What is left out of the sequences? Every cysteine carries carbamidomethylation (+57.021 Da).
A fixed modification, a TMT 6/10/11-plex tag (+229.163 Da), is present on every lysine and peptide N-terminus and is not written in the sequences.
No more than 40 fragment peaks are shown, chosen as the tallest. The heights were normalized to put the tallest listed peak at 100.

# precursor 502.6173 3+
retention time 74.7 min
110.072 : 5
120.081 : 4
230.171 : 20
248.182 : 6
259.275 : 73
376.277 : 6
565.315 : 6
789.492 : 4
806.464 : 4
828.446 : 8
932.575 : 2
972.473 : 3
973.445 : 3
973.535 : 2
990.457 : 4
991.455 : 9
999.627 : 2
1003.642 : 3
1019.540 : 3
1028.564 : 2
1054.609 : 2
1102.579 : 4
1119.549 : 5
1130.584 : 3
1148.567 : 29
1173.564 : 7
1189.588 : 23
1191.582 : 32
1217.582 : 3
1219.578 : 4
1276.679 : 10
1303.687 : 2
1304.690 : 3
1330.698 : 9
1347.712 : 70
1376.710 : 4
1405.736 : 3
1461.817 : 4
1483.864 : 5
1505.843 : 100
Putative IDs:
#1 FTSIPGFEK with a sodium ion in place of a proton (+21.982 Da) (unlocalised) [0.40]
Ions assigned: precursor = 1505.843; tag ion = 230.171; y5 = 828.446; y1 = 376.277; b3 = 565.315; F immonium = 120.081; y7 = 1028.564

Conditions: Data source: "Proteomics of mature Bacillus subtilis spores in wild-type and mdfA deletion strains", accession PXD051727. Sample species: Bacillus subtilis PY79. Proteolytic enzyme: trypsin. The measurements were made on Orbitrap Fusion.